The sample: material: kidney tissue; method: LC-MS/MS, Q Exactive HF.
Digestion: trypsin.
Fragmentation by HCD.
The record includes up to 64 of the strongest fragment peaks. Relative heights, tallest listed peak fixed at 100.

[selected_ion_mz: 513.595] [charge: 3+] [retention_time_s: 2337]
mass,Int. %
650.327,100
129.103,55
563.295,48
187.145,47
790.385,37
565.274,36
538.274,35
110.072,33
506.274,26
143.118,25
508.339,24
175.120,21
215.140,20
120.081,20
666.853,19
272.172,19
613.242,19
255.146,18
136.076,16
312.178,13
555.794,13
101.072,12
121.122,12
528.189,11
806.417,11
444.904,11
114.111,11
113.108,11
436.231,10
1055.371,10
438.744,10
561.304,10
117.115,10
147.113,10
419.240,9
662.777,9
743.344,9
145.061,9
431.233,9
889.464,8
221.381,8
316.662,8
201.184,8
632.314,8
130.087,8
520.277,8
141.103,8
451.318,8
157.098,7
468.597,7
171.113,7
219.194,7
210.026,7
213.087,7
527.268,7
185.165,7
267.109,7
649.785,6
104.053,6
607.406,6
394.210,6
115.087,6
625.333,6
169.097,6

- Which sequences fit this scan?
  GLQHEPAGVSGSFPR (prob. 99%)

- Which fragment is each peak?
  175.120 y(1)
272.172 y(2)
419.240 y(3)
506.274 y(4)
563.295 y(5)
650.327 y(6)
806.417 y(8)
171.113 b(2)
436.231 b(4)
565.274 b(5)
790.385 b(8)
255.146 y(2)-NH3
632.314 y(6)-H2O
316.662 y(6)-H2O++
143.118 a(2)
129.103 int. GV-CO
141.103 int. PA-CO
145.061 int. SG
157.098 int. GV
169.097 int. PA
267.109 int. HE
101.072 imm Q
110.072 imm H
120.081 imm F

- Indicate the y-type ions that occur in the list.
  y1, y2, y3, y4, y5, y6 and y8.

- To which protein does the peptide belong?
  Cullin-9 (CUL9, Q8IWT3), residues 88 to 102.

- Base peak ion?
  The identity of the m/z 650.327 peak is y(6): the last 6 residues (SGSFPR), charge 1+.

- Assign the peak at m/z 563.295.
  Assignment for m/z 563.295: y(5), i.e. the last 5 residues (GSFPR), charge 1+.